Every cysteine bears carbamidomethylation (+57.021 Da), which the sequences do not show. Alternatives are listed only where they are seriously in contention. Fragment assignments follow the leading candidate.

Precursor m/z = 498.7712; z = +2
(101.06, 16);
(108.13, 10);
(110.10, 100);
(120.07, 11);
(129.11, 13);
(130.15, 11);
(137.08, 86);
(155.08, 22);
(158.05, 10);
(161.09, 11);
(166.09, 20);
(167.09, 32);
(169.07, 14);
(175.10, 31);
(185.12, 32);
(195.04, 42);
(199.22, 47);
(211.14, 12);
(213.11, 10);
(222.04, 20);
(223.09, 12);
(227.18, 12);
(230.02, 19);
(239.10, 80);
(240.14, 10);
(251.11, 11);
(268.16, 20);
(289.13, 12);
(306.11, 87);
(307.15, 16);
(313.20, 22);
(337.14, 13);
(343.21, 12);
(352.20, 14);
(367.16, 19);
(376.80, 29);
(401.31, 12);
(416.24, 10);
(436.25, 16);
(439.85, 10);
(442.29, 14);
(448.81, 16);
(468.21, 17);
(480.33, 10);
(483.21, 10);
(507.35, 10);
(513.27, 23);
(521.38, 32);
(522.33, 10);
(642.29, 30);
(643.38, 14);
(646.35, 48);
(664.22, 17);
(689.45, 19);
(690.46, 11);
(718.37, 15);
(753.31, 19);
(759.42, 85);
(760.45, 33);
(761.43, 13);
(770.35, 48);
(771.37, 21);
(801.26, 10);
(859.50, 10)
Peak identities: nothing assigned
Candidates: not identified
Precursor neutral mass: 995.528 Da

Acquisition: Organism of origin: Homo sapiens. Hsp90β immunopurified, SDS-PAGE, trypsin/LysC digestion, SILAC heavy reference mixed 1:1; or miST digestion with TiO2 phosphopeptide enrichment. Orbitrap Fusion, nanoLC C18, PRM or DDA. Instrument: Orbitrap Fusion. Expect fragment mass errors of up to 0.5 m/z.